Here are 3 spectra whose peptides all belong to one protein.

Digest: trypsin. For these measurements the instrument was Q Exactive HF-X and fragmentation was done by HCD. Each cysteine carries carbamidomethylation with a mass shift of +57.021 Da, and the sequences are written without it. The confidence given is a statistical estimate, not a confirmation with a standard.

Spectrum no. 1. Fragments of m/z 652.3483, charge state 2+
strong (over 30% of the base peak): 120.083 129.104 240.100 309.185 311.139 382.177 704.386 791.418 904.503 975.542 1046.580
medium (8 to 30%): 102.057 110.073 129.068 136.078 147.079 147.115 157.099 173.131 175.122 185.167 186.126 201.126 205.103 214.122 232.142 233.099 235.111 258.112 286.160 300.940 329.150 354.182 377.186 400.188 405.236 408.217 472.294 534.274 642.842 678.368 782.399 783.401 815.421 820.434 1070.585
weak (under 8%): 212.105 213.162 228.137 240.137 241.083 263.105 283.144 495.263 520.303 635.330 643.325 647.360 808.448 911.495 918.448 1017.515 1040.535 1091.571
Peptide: EQAALSGLEMVR
P(correct): 0.99
Ion assignments: y7 = 791.42; b3-H2O = 311.14; y10 = 1046.58; y8 = 904.50; b2-H2O = 240.10; b4-H2O = 382.18; y6 = 704.39; y9 = 975.54; b2 = 258.11; y1 = 175.12; int. LS-CO = 173.13; b3 = 329.15; a1 = 102.06; int. LS = 201.13; y3 = 405.24; y4 = 534.27; b4 = 400.19; b2-NH3 = 241.08; y5 = 647.36; b5-H2O = 495.26

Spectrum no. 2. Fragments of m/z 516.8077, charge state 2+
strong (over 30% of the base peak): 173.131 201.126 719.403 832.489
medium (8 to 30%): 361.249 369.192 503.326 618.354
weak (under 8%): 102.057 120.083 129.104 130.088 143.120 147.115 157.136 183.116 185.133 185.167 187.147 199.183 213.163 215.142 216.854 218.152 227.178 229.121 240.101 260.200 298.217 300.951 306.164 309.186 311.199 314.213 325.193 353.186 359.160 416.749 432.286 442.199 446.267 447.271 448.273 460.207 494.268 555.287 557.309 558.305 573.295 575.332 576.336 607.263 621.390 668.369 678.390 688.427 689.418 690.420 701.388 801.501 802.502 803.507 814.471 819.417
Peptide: SLITDAATLK
P(correct): 0.99
Ion assignments: a2 = 173.13; y7 = 719.40; b2 = 201.13; y8 = 832.49; y6 = 618.35; y5 = 503.33; y3 = 361.25; int. LI-CO = 199.18; y1 = 147.12; int. IT = 215.14; int. IT-CO = 187.15; y2 = 260.20; y1-H2O = 129.10; b2-H2O = 183.12; b3 = 314.21; y4 = 432.29; y8-H2O = 814.47; int. TDAA = 359.16; y7-H2O = 701.39; int. LI = 227.18; y1-NH3 = 130.09; y8++ = 416.75

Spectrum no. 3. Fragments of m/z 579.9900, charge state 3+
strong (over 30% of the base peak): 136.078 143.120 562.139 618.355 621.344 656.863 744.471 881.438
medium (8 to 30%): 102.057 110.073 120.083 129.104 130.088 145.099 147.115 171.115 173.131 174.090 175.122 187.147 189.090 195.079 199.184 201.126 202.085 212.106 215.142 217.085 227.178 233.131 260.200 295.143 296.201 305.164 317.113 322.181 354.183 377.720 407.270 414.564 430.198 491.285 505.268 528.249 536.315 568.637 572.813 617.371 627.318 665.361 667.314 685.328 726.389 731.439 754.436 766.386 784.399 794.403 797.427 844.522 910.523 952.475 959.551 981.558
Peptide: NPTIAPYAGVHEVTLR
P(correct): 0.99
Ion assignments: y11++ = 621.34; y12++ = 656.86; Y immonium = 136.08; y1 = 175.12; y6 = 754.44; E immonium = 102.06; b2 = 212.11; y8 = 910.52; y9++ = 491.29; b3-H2O = 295.14; y6++ = 377.72; y9 = 981.56; H immonium = 110.07; y10++ = 572.81; y5 = 617.37; b2-NH3 = 195.08
Further peaks fit a co-eluting peptide: NSDLILDAATK/2 at m/z 580.82, with y1 = 147.12; b2 = 202.09; b3 = 317.11; b4 = 430.20; y5 = 505.27; y6 = 618.36; y7 = 731.44; y8 = 844.52; y9 = 959.55

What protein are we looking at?
Putative competence-damage inducible protein (cinA, A0AAW9JPA7, Carnobacterium maltaromaticum).

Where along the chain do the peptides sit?
SLITDAATLK (88-97), NPTIAPYAGVHEVTLR (206-221), EQAALSGLEMVR (397-408).

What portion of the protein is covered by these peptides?
Coverage: 38 of 419 residues, 9%.